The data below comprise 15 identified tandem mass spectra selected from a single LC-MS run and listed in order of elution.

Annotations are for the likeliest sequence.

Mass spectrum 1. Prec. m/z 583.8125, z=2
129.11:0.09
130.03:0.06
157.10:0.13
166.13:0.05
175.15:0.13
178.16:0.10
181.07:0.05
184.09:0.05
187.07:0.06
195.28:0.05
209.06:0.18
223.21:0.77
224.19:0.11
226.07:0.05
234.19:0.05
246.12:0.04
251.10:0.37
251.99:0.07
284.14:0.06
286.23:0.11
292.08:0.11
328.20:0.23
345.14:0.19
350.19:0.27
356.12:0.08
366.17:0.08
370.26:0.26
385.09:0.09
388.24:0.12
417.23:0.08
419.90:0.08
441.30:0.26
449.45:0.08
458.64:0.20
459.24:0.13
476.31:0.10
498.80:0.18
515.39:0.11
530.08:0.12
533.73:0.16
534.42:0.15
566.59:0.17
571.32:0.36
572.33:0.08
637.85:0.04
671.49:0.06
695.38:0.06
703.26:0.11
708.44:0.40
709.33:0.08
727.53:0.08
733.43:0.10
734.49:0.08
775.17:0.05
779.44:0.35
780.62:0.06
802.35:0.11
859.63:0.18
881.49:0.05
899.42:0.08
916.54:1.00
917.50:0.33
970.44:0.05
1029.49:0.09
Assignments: 175.15 (y1 +R), 345.14 (y3 +LG), 571.32 (y5 +PE), 286.23 (y5++), 708.44 (y6 +H), 779.44 (y7 +A), 916.54 (y8 +H), 1029.49 (y9 +I), 515.39 (y9++), 251.10 (b2 +HI), 388.24 (b3 +H), 459.24 (b4 +A), 157.10 (y1-H2O), 328.20 (y3-NH3), 899.42 (y8-NH3), 234.19 (b2-NH3), 370.26 (b3-H2O), 441.30 (b4-H2O), 223.21 (a2), 572.33 (y5 isotope), 709.33 (y6 isotope), 780.62 (y7 isotope), 917.50 (y8 isotope)
First choice: HIHAHPELGR 99%
Elemental formula: C51H79N19O13
Matched intensity: 59%
Measured neutral mass: 1165.610 Da
Residues whose order the peaks leave open: P6-E7, L8-G9

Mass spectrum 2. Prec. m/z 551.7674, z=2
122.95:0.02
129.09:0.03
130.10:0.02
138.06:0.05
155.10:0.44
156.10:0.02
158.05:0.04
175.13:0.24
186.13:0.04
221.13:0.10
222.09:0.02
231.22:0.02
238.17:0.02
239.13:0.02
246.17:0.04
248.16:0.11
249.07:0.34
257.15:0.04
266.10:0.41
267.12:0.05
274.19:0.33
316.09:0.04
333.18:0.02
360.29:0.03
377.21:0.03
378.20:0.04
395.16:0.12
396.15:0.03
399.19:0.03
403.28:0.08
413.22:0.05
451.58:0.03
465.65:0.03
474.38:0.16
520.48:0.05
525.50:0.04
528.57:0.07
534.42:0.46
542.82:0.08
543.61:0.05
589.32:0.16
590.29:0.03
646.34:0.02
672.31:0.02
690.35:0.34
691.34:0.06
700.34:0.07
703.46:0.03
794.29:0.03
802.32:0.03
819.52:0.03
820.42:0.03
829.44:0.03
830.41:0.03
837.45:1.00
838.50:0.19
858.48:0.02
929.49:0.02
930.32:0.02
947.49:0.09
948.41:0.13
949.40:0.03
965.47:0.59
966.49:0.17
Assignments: 175.13 (y1 +R), 274.19 (y2 +V), 403.28 (y3 +E), 589.32 (y5 +GE), 690.35 (y6 +T), 837.45 (y7 +F), 965.47 (y8 +Q), 266.10 (b2 +HQ), 413.22 (b3 +F), 700.34 (b6 +TGE), 829.44 (b7 +E), 158.05 (y1-NH3), 257.15 (y2-NH3), 820.42 (y7-NH3), 947.49 (y8-H2O), 948.41 (y8-NH3), 474.38 (y8-H2O++), 248.16 (b2-H2O), 249.07 (b2-NH3), 395.16 (b3-H2O), 238.17 (a2), 542.82 (prec-H2O++), 590.29 (y5 isotope), 691.34 (y6 isotope), 838.50 (y7 isotope), 949.40 (y8-NH3 isotope), 966.49 (y8 isotope)
First choice: HQFTGEEVR 99%
Elemental formula: C47H71N15O16
Matched intensity: 71%
Measured neutral mass: 1101.520 Da
Residues whose order the peaks leave open: G5-E6

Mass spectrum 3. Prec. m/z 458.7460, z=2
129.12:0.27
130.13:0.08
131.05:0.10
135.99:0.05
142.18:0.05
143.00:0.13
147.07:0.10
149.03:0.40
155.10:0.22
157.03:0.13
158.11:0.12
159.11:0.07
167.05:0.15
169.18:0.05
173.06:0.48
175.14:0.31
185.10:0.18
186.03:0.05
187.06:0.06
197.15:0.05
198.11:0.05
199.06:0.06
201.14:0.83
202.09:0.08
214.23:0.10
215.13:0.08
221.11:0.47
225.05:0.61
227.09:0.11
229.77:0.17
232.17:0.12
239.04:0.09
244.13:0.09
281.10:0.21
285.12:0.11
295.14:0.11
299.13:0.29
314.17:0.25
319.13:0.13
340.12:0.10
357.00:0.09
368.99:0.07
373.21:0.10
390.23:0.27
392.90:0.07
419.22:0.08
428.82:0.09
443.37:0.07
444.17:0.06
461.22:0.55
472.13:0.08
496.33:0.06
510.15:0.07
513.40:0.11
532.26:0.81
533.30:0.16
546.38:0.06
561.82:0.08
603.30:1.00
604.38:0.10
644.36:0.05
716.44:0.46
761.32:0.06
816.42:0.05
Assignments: 175.14 (y1 +R), 232.17 (y2 +G), 319.13 (y3 +S), 390.23 (y4 +A), 461.22 (y5 +A), 532.26 (y6 +A), 603.30 (y7 +A), 716.44 (y8 +L), 201.14 (b2 +AE), 314.17 (b3 +L), 157.03 (y1-H2O), 214.23 (y2-H2O), 373.21 (y4-NH3), 443.37 (y5-H2O), 173.06 (a2), 533.30 (y6 isotope), 604.38 (y7 isotope)
First choice: AELAAAASGR 99%
Elemental formula: C37H65N13O14
Matched intensity: 50%
Measured neutral mass: 915.477 Da
Residues whose order the peaks leave open: A1-E2

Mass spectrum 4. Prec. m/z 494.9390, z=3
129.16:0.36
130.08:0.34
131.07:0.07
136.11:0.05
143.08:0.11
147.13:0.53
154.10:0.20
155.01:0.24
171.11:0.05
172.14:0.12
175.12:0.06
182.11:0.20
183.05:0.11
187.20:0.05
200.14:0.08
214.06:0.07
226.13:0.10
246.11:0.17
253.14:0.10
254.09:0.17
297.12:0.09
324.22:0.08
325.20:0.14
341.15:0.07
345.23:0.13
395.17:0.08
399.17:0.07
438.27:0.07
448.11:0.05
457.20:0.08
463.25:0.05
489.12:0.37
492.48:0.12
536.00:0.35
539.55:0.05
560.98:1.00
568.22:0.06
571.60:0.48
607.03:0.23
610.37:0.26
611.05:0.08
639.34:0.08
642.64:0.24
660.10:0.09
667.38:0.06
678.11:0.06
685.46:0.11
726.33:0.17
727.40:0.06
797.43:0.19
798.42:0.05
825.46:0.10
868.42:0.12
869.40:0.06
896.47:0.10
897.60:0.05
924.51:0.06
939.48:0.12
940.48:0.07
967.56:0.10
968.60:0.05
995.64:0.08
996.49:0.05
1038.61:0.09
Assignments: 147.13 (y1 +K), 246.11 (y2 +V), 345.23 (y3 +V), 685.46 (y6 +PQD), 457.20 (y8++ +AR), 492.48 (y9++ +A), 536.00 (y10++ +S), 571.60 (y11++ +A), 607.03 (y12++ +A), 642.64 (y13++ +A), 678.11 (y14++ +A), 200.14 (b2 +QA), 129.16 (y1-H2O), 667.38 (y6-H2O), 182.11 (b2-H2O), 253.14 (b3-H2O), 254.09 (b3-NH3), 324.22 (b4-H2O), 325.20 (b4-NH3), 395.17 (b5-H2O), 560.98 (b12-H2O++), 610.37 (b13-H2O++), 660.10 (b14-H2O++), 172.14 (a2), 489.12 (prec-H2O+++)
First choice: QAAAASAARPQDVVK 99%
Elemental formula: C62H107N21O21
Matched intensity: 61%
Measured neutral mass: 1481.795 Da
Residues whose order the peaks leave open: A8-R9, P10-D12

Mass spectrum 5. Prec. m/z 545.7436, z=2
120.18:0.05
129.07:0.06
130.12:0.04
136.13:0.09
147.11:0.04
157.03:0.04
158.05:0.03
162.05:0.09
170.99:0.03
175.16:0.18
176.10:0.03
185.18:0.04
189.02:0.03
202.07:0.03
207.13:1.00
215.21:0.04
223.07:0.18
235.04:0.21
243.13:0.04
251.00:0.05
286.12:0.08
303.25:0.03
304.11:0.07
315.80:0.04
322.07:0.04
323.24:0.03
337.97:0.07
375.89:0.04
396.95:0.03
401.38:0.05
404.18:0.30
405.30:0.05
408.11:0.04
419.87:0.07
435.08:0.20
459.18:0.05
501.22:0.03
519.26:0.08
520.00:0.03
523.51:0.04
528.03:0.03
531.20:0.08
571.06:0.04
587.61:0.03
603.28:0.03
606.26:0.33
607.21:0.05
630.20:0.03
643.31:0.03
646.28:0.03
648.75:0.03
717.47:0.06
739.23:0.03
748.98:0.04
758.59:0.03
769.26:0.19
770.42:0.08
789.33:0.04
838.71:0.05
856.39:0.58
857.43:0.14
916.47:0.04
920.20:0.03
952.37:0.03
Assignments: 175.16 (y1 +R), 303.25 (y2 +Q), 404.18 (y3 +T), 519.26 (y4 +D), 606.26 (y5 +S), 769.26 (y6 +Y), 856.39 (y7 +S), 235.04 (b2 +SF), 322.07 (b3 +S), 916.47 (b8), 286.12 (y2-NH3), 501.22 (y4-H2O), 304.11 (b3-H2O), 207.13 (a2), 120.18 (imm. F), 136.13 (imm. Y), 405.30 (y3 isotope), 607.21 (y5 isotope), 770.42 (y6 isotope), 857.43 (y7 isotope)
First choice: SFSYSDTQR 99%
Elemental formula: C46H67N13O18
Matched intensity: 64%
Measured neutral mass: 1089.473 Da
Residues whose order the peaks leave open: S1-F2

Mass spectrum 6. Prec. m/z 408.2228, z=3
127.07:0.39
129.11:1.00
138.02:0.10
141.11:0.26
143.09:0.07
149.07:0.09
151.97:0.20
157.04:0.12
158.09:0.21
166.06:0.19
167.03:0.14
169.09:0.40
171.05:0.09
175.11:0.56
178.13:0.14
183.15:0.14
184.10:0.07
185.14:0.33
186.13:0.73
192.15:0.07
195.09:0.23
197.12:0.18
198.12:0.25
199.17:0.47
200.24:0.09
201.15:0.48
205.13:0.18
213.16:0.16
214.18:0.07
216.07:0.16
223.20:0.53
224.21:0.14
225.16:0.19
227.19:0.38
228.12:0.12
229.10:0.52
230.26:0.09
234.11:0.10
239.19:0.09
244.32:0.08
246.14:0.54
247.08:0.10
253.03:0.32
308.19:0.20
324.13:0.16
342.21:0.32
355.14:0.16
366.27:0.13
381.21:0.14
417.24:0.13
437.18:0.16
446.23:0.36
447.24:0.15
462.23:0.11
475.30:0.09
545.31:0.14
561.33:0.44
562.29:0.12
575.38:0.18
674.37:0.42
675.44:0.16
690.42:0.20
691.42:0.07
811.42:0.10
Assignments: 175.11 (y1 +R), 246.14 (y2 +A), 446.23 (y4 +AE), 561.33 (y5 +D), 674.37 (y6 +I), 811.42 (y7 +H), 186.13 (b2 +GQ), 169.09 (b2-NH3), 158.09 (a2 or y1-NH3), 447.24 (y4 isotope), 562.29 (y5 isotope), 675.44 (y6 isotope)
First choice: GQLIHIDAEAR 99%
Elemental formula: C52H87N17O17
Matched intensity: 29%
Measured neutral mass: 1221.647 Da
Residues whose order the peaks leave open: G1-Q2, A8-E9

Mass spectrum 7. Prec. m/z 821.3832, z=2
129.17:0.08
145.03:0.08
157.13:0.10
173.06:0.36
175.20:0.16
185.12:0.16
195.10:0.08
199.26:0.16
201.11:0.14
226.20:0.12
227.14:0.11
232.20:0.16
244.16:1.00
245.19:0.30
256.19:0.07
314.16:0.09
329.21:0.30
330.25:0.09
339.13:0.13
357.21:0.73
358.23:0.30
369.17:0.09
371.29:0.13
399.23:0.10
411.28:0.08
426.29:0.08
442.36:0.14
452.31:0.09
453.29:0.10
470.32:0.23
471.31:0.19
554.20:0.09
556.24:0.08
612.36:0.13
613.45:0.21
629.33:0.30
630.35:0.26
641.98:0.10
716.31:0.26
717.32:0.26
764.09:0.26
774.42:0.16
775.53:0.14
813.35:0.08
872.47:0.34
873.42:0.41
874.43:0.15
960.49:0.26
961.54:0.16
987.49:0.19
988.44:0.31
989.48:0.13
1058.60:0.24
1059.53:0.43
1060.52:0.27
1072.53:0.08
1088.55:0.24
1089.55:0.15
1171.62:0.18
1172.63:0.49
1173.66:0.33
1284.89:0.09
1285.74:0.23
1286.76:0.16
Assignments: 175.20 (y1 +R), 371.29 (y3 +PV), 556.24 (y5 +GQ), 774.42 (y7 +SM), 960.49 (y8 +W), 1088.55 (y9 +Q), 613.45 (y10++ +H), 641.98 (y11++ +G), 764.09 (y13++ +PF), 554.20 (b5), 157.13 (y1-H2O), 256.19 (y2-H2O), 195.10 (b2-H2O), 399.23 (b4-H2O), 185.12 (a2), 813.35 (prec-NH3++), 961.54 (y8 isotope), 1089.55 (y9 isotope)
First choice: DPFGHQWSMGQPVR 90%
Elemental formula: C73H104N22O20S
Matched intensity: 20%
Measured neutral mass: 1640.752 Da
Residues whose order the peaks leave open: P2-F3, S8-M9, G10-Q11, P12-V13

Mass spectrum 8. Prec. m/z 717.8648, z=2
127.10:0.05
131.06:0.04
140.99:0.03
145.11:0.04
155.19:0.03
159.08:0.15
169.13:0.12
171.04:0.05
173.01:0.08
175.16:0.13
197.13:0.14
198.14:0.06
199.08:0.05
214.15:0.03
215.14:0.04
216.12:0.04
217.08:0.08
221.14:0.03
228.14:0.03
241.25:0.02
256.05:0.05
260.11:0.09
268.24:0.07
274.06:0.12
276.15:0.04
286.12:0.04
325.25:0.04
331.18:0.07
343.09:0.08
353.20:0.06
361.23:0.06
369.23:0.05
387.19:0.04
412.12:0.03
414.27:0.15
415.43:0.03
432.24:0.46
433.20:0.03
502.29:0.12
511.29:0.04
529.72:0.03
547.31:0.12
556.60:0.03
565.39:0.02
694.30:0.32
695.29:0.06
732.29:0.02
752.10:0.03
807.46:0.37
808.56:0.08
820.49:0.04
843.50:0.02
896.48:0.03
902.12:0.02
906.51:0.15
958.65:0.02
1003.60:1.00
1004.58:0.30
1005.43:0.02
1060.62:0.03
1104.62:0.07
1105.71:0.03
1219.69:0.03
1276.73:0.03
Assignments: 175.16 (y1 +R), 547.31 (y5), 694.30 (y6 +F), 807.46 (y7 +L), 906.51 (y8 +V), 1003.60 (y9 +P), 502.29 (y9++), 1104.62 (y10 +T), 1219.69 (y11 +D), 1276.73 (y12 +G), 159.08 (b2 +AS), 216.12 (b3 +G), 331.18 (b4 +D), 511.29 (b6-H2O), 131.06 (a2), 414.27 (y4-H2O or b5-H2O), 432.24 (y4 or b5), 695.29 (y6 isotope), 808.56 (y7 isotope), 1004.58 (y9 isotope), 1105.71 (y10 isotope)
First choice: ASGDTPVLFDSGIR 99%
Elemental formula: C62H99N17O22
Matched intensity: 65%
Measured neutral mass: 1433.715 Da
Residues whose order the peaks leave open: A1-S2, D10-I13

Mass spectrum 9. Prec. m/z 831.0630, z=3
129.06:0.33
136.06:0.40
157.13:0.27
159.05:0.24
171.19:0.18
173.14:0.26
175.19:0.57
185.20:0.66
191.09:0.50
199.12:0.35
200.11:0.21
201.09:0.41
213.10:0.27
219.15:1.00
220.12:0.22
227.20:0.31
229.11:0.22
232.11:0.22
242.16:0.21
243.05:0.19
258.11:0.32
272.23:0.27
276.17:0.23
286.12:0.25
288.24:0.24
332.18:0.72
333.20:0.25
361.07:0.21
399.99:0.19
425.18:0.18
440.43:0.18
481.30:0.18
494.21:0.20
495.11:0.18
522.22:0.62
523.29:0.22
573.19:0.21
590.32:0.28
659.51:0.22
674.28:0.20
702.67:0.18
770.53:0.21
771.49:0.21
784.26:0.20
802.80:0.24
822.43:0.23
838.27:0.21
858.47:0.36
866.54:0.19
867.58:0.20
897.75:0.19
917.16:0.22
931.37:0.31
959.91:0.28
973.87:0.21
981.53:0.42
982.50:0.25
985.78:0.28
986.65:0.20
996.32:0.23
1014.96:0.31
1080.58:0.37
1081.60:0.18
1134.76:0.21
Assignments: 175.19 (y1 +R), 288.24 (y2 +I), 425.18 (y3 +H), 522.22 (y4 +P), 866.54 (y7 +NTE), 981.53 (y8 +D), 1080.58 (y9 +V), 931.37 (y16++), 959.91 (y17++ +G), 219.15 (b2 +AF), 332.18 (b3 +L), 157.13 (y1-H2O), 201.09 (b2-H2O), 191.09 (a2), 523.29 (y4 isotope), 982.50 (y8 isotope), 1081.60 (y9 isotope)
First choice: AFLLQGGDC[Carbamidomethyl]AETFVDNTEPHIR isolated at M+1 90%
Elemental formula: C108H164N30O36S
Matched intensity: 37%
Measured neutral mass: 2490.167 Da (M+1 peak)
Residues whose order the peaks leave open: A1-F2, L4-Q5, G7-F13, N16-E18

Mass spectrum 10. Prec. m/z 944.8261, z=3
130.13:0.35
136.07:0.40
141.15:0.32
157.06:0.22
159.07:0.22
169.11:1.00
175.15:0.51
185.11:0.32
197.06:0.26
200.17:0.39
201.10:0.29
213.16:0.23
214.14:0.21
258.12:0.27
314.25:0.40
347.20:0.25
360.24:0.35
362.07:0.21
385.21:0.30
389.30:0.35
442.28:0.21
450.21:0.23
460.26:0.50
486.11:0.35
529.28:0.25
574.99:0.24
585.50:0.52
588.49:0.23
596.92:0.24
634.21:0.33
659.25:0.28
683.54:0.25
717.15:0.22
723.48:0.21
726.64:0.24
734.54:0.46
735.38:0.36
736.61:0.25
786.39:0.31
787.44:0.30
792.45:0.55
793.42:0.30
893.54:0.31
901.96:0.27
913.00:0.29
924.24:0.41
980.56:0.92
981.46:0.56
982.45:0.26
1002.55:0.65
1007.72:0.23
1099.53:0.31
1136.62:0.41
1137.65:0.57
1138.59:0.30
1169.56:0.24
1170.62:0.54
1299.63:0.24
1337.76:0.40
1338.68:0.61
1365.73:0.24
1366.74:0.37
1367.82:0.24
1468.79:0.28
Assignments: 175.15 (y1 +R), 347.20 (y3 +AT), 460.26 (y4 +L), 588.49 (y6 +GA), 735.38 (y7 +F), 792.45 (y8 +G), 893.54 (y9 +T), 980.56 (y10 +S), 1136.62 (y12 +GV), 1299.63 (y13 +Y), 734.54 (y15++ +PA), 529.28 (b5), 786.39 (b7 +EQ), 450.21 (b8++ +L), 486.11 (b9++ +A), 1169.56 (b11 +QA), 585.50 (b11++), 1365.73 (b13 +PV), 683.54 (b13++), 157.06 (y1-H2O), 258.12 (y2-H2O), 442.28 (y4-H2O), 136.07 (imm. Y), 793.42 (y8 isotope), 981.46 (y10 isotope)
First choice: SRDAVEQLAQAPVPAYGVSTGFGALATR 99%
Elemental formula: C124H198N36O40
Matched intensity: 41%
Measured neutral mass: 2831.456 Da
Residues whose order the peaks leave open: S1-V5, E6-Q7, Q10-A11, P12-V13, P14-A15, G17-V18, G23-A24, A26-T27

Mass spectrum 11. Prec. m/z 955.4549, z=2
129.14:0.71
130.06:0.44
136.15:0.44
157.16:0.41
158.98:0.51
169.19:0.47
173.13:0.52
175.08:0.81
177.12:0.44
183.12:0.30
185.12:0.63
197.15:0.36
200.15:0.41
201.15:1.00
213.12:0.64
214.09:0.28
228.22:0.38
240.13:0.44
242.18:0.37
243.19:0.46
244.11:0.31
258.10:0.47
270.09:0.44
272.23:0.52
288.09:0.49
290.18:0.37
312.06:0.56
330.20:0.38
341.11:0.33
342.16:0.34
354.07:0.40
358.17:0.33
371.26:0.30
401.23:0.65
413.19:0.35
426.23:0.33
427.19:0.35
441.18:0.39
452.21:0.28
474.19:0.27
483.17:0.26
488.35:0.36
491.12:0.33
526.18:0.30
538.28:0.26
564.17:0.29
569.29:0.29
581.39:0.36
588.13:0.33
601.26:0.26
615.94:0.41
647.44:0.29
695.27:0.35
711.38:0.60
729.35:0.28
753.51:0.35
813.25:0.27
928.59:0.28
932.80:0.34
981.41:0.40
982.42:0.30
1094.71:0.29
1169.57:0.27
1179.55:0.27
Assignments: 177.12 (y2 +SA), 290.18 (y3 +L), 201.15 (b2 +LS), 330.20 (b3 +E), 401.23 (b4 +A), 564.17 (b5 +Y), 1179.55 (b12), 601.26 (y6-NH3), 183.12 (b2-H2O), 173.13 (a2), 136.15 (imm. Y)
First choice: LSEAYGAEAGTEIEQALSA 90%
Elemental formula: C81H128N20O33
Matched intensity: 19%
Measured neutral mass: 1908.895 Da
Residues whose order the peaks leave open: L1-S2, G6-E12, I13-A16, S18-A19

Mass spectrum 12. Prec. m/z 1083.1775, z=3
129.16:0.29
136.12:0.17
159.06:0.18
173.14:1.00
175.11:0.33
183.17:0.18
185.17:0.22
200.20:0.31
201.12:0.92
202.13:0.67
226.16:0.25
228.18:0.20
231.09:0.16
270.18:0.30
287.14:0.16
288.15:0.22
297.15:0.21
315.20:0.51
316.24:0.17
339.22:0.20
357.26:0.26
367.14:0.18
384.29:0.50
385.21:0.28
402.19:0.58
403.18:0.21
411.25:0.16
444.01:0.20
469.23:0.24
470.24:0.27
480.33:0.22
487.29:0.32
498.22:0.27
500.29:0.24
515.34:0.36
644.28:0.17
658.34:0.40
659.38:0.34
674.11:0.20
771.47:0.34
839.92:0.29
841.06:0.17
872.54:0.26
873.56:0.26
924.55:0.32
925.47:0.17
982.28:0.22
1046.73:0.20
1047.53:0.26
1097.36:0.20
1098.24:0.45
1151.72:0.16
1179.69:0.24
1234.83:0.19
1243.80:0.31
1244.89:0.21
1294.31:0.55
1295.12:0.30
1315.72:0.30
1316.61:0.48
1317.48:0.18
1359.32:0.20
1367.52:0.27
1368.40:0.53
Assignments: 175.11 (y1 +R), 658.34 (y5), 872.54 (y7 +LT), 1315.72 (y12), 924.55 (y17++), 982.28 (y18++ +D), 1046.73 (y19++ +E), 1097.36 (y20++ +T), 1367.52 (y24++), 201.12 (b2 +SL), 288.15 (b3 +S), 402.19 (b4 +N), 515.34 (b5 +I), 287.14 (y2-NH3), 357.26 (y3-H2O), 183.17 (b2-H2O), 270.18 (b3-H2O), 498.22 (b5-NH3), 644.28 (b6-H2O), 1179.69 (b22-H2O++), 173.14 (a2), 487.29 (a5), 136.12 (imm. Y), 159.06 (imm. W), 403.18 (b4 isotope)
First choice: SLSNIFTEYTEDLGHPQPSSGDLTPWAER 90%
Elemental formula: C143H211N37O50
Matched intensity: 42%
Measured neutral mass: 3246.511 Da
Residues whose order the peaks leave open: S1-L2, F6-Y9, L13-Q17, P18-D22, L23-T24, P25-E28

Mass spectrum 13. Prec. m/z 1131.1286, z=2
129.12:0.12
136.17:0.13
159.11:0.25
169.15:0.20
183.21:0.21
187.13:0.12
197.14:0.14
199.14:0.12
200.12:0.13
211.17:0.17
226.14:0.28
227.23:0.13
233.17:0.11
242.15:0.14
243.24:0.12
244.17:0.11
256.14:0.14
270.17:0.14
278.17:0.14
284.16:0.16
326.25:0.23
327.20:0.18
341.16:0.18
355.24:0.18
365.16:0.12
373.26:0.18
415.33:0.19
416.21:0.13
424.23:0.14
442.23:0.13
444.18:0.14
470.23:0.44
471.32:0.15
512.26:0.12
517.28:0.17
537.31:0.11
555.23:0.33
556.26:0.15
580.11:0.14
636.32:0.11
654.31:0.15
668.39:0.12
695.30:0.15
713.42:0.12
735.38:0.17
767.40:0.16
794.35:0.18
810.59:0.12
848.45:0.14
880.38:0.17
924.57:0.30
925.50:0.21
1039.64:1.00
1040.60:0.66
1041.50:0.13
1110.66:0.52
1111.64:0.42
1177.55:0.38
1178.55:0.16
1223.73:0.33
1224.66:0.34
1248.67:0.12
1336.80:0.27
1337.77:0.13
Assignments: 517.28 (y5), 1039.64 (y11), 1110.66 (y12 +A), 1223.73 (y13 +L), 1336.80 (y14 +L), 159.11 (b2 +SA), 256.14 (b3 +P), 355.24 (b4 +V), 713.42 (b8), 442.23 (y4-H2O), 924.57 (y10-H2O), 695.30 (b8-H2O), 794.35 (b9-H2O), 1040.60 (y11 isotope), 1111.64 (y12 isotope), 1337.77 (y14 isotope)
First choice: SAPVEGGDVLLLAPGVVAVGVGER 90%
Elemental formula: C100H169N27O32
Matched intensity: 38%
Measured neutral mass: 2260.243 Da
Residues whose order the peaks leave open: S1-A2, E5-D8, V9-L10, P14-V19, G20-R24

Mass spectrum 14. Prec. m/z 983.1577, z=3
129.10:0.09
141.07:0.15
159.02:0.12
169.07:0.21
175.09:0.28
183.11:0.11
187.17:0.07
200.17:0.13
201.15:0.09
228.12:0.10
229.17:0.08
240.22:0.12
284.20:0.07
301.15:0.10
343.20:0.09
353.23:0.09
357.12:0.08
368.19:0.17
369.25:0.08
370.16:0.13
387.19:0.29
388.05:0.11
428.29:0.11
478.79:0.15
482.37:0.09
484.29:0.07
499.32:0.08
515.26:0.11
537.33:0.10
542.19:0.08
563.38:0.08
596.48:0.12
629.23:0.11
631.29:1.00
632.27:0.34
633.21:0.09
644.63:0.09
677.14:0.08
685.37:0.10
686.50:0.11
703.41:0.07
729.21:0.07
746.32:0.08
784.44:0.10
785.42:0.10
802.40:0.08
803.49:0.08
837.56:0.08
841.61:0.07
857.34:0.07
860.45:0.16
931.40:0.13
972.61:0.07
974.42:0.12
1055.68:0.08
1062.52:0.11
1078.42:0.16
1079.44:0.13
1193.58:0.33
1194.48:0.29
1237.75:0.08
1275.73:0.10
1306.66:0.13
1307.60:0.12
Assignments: 175.09 (y1 +R), 387.19 (y3 +PD), 631.29 (y5 +PF), 746.32 (y6 +D), 860.45 (y7 +N), 931.40 (y8 +A), 1078.42 (y9 +F), 1193.58 (y10 +D), 1306.66 (y11 +I), 837.56 (y15++), 228.12 (b3 +VGA), 703.41 (b8), 802.40 (b9 +V), 974.42 (b11 +TA), 686.50 (b15++), 370.16 (y3-NH3), 729.21 (y6-NH3), 357.12 (b4-H2O), 515.26 (b6-H2O), 685.37 (b8-H2O), 784.44 (b9-H2O), 1055.68 (b12-H2O), 129.10 (a2), 200.17 (a3), 632.27 (y5 isotope), 1079.44 (y9 isotope), 1194.48 (y10 isotope), 1307.60 (y11 isotope)
First choice: VGAFGTGLVTAVSNPAAQIDFANDPFPDR 99%
Elemental formula: C132H199N35O42
Matched intensity: 58%
Measured neutral mass: 2946.451 Da
Residues whose order the peaks leave open: V1-A3, F4-L8, T10-A11, V12-N14, A16-Q18, P25-F26, P27-D28

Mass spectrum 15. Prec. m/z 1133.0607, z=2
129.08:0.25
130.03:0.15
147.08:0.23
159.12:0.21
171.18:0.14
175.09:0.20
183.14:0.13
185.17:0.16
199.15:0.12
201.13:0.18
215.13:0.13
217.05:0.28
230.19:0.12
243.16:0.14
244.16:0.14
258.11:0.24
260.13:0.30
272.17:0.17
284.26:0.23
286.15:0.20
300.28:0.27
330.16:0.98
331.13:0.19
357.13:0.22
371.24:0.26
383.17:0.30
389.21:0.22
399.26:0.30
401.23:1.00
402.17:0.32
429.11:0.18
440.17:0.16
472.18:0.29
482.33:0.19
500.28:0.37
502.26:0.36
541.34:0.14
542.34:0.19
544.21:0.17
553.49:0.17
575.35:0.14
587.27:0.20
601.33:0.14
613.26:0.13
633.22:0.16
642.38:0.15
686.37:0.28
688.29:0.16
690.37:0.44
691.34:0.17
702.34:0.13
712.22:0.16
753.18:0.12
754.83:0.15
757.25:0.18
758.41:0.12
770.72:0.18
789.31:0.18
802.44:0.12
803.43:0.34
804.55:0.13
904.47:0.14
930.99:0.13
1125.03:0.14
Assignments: 147.08 (y1 +K), 260.13 (y2 +L), 389.21 (y3 +E), 502.26 (y4 +I), 690.37 (y6 +GM), 803.43 (y7 +I), 754.83 (y13++), 217.05 (b2 +TD), 330.16 (b3 +L), 401.23 (b4 +A), 500.28 (b5 +V), 686.37 (b6 +W), 757.25 (b7 +A), 129.08 (y1-H2O), 243.16 (y2-NH3), 371.24 (y3-H2O), 383.17 (b4-H2O), 482.33 (b5-H2O), 472.18 (a5), 633.22 (y5 or y11++), 159.12 (imm. W), 402.17 (b4 isotope), 691.34 (y6 isotope), 804.55 (y7 isotope)
First choice: TDLAVWAEDTM[Oxidation]NVIGMIELK 99%
Elemental formula: C99H161N23O33S2
Matched intensity: 53%
Measured neutral mass: 2264.107 Da
Residues whose order the peaks leave open: T1-D2, E8-V13, G15-M16

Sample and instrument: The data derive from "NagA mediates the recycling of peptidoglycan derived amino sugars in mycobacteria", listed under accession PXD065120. Sample origin: Mycolicibacterium smegmatis. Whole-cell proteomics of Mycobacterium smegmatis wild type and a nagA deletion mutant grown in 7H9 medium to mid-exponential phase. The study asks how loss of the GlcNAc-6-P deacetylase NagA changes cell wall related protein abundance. The sample: material: whole cells; medium: Middlebrook 7H9; time: mid-exponential phase (OD600 0.8); genotype: nagA deletion mutant. The protease here was trypsin. MS used: Orbitrap Fusion. Fragment masses are of low resolution, good to about 0.5 m/z.